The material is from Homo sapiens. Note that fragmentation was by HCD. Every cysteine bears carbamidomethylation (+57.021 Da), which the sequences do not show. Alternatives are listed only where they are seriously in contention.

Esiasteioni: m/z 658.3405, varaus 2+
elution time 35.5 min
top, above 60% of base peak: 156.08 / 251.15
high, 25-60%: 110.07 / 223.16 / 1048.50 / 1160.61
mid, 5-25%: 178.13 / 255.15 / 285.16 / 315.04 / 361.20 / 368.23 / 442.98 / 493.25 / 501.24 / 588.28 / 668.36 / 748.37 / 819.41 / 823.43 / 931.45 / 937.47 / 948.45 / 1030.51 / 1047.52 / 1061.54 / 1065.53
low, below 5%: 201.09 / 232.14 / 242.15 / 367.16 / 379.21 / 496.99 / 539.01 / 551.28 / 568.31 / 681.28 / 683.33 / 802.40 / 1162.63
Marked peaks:
- y1 +H, 156.08
- y2 +V, 255.15
- y3 +L, 368.23
- y5 +AE, 568.31
- y8 +PSA, 823.43
- y9 +N, 937.47
- y10 +Q, 1065.53
- b2 +HI, 251.15
- b3 +Q, 379.21
- b4 +N, 493.25
- b7 +PSA, 748.37
- b8 +A, 819.41
- b9 +E, 948.45
- b10 +L, 1061.54
- b11 +V, 1160.61
- y10-H2O, 1047.52
- y10-NH3, 1048.50
- b3-H2O, 361.20
- a2, 223.16
- internal AE, 201.09
- internal IQ, 242.15
- H immonium, 110.07
First choice: HIQNPSAAELVH
Probability correct: 0.99
Modifications: none
Molecular formula: C57H90N18O18
Calculated mass: 1314.6680 Da
Precursor error: -1.2 ppm
Backbone bonds with an ion: 8 of 11
Protein match: Epidermal growth factor receptor kinase substrate 8-like protein 2 (EPS8L2, Q9H6S3)
Observed mass: 1314.666 Da